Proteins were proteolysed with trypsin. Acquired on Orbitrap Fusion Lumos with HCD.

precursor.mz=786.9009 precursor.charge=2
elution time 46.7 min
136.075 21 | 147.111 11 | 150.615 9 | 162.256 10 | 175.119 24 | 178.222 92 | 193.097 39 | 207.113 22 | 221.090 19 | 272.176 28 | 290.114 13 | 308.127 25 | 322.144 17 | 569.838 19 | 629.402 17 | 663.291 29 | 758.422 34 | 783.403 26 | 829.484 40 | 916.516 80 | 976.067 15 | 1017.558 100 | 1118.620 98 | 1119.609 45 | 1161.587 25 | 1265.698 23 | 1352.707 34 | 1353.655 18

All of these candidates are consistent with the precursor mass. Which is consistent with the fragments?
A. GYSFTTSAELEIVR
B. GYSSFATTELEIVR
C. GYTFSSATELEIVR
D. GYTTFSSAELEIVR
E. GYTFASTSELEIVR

Candidate A. Ion types: b and y; matched: 10 for A, 6 for B, 6 for C, 7 for D and 5 for E.

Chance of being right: 0.99
Fragment matches: y1 175.12, y5 629.40, y7 829.48, y8 916.52, y9 1017.56, y10 1118.62, y11 1265.70, y12 1352.71, b2 221.09, b3 308.13, b3-H2O 290.11, a2 193.10, imm Y 136.08